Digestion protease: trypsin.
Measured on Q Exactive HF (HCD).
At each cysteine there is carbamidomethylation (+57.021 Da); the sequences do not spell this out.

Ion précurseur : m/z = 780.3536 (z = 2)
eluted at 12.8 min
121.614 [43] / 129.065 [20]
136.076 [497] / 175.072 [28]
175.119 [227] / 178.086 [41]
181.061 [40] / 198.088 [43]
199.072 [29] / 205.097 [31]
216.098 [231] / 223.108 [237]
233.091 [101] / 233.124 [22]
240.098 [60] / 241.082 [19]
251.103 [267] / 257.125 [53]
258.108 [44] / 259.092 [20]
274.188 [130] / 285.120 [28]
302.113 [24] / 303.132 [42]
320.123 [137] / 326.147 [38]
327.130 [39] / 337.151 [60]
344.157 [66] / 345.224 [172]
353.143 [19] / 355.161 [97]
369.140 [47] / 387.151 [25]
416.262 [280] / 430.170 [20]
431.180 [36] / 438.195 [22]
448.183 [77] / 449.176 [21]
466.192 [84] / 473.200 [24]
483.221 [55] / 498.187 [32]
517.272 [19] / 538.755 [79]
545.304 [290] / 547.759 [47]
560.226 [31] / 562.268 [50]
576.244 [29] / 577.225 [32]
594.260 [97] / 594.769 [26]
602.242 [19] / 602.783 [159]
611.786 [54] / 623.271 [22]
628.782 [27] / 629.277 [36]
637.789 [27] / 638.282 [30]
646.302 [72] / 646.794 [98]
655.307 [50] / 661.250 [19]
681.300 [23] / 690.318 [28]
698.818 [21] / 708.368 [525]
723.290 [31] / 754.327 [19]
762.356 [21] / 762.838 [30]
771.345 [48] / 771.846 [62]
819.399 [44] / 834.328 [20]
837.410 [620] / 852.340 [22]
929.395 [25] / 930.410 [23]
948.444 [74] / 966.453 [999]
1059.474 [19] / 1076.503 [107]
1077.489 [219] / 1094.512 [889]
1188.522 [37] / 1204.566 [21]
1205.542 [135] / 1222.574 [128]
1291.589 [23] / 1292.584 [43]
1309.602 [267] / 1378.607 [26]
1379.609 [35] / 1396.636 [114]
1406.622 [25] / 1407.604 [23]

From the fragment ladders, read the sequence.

The precursor ion (m/z 780.3536, charge 2+) has a neutral mass of 1558.693 Da.

y ladder, read from the C-terminal end, beginning with water plus a proton (19.018):
y1 175.119: +156.101 = R
y2 274.188: +99.069 = V
y3 345.224: +71.036 = A
y4 416.262: +71.038 = A
y5 545.304: +129.042 = E
y6 708.368: +163.064 = Y
y7 837.410: +129.042 = E
y8 966.453: +129.043 = E
y9 1094.512: +128.059 = Q
y10 1222.574: +128.062 = Q
y11 1309.602: +87.028 = S
y12 1396.636: +87.034 = S
Difference between MH+ and the last y ion: 163.06 = Y

Take a proton (1.007) as the start and read the b series from the N-terminus:
b2 251.103: +250.096 = a gap that may be S + Y (this step gives no order)
b4 466.192: +215.089 = a gap that may be N + T, or Q + S (this step gives no order)
b6 723.290: +257.098 = a gap that may be A + W, or C(+57.02) + P, or E + Q (this step gives no order)
b7 852.340: +129.050 = E

This spectrum was matched to YSSQQEEYEAAVR, which has a computed mass of 1558.690 Da.

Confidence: 99%
Peak identities:
966.453 y8
1094.512 y9
837.410 y7
708.368 y6
136.076 Imm-Y
545.304 y5
416.262 y4
251.103 b2
1309.602 y11
223.108 a2
216.098 int SQ
175.119 y1
1077.489 y9-NH3
345.224 y3
602.783 y10-H2O++
320.123 b3-H2O
1205.542 y10-NH3
274.188 y2
1222.574 y10
1396.636 y12
1076.503 y9-H2O
233.091 b2-H2O
646.794 y11-NH3++
466.192 b4
538.755 y9-H2O++
448.183 b4-H2O
948.444 y8-H2O
646.302 y11-H2O++
344.157 int SQQ
771.846 prec-NH3++
240.098 int QE-H2O
611.786 y10++
257.125 int QQ
655.307 y11++
771.345 prec-H2O++
369.140 int QEE-H2O
547.759 y9++
258.108 int QE
819.399 y7-H2O
1292.584 y11-NH3
198.088 int SQ-H2O
303.132 int SSQ
326.147 int SQQ-H2O
1379.609 y12-NH3
577.225 b5-NH3
723.290 b6
576.244 b5-H2O
285.120 int SSQ-H2O
175.072 int SS
387.151 int QEE
473.200 int SQQE
1291.589 y11-H2O
438.195 a4
852.340 b7
698.818 y12++
1204.566 y10-H2O
259.092 int EE
834.328 b7-H2O
241.082 int EE-H2O